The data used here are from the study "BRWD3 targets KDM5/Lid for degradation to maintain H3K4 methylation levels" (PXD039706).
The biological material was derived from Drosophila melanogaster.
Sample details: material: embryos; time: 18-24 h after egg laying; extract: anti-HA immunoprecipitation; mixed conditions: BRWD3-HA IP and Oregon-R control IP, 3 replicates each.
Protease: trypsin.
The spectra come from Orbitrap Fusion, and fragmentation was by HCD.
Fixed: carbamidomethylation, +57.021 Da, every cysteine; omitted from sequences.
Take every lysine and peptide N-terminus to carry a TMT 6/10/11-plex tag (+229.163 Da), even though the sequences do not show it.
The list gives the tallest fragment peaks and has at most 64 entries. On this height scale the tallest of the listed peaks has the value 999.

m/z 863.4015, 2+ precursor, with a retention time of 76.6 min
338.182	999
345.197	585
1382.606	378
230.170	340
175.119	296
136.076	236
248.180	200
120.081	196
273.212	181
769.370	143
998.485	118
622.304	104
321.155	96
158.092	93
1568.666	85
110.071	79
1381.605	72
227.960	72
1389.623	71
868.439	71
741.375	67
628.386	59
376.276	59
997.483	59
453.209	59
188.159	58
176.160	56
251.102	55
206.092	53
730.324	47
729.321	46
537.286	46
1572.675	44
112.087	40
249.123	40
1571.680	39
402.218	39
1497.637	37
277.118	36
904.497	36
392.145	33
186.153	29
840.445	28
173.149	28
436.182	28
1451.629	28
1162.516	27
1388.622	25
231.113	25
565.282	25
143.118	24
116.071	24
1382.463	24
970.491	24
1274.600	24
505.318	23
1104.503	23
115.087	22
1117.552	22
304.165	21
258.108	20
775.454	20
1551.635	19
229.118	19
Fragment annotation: 175.12 y1, 338.18 y2, 453.21 y3, 729.32 y5, 1104.50 y8, 1381.61 y11, 345.20 b1, 402.22 b2, 565.28 b3, 622.30 b4, 769.37 b5, 868.44 b6, 997.48 b7, 1388.62 b10, 158.09 y1-NH3, 321.16 y2-NH3, 436.18 y3-NH3, 537.29 a3, 741.38 a5, 840.45 a6, 229.12 internal VE, 249.12 internal EF-CO, 277.12 internal EF, 304.17 internal GFV, 392.15 internal FED, 112.09 Imm-R-NH3, 120.08 Imm-F, 136.08 Imm-Y, 230.17 intact tag
Plausible peptides:
- N(deam)GYGFVEFEDYR - 99%
Modifications: deamidation on N1 | Elemental formula: C77[13C]4H109N16[15N]O25 | Monoisotopic mass: 1724.7885 Da | Mass error: -0.0 ppm | Share of listed intensity explained: 65% | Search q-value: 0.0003 | Taxon: Drosophila melanogaster | Measured neutral mass: 1724.788 Da | Order taken from the database: F8-E9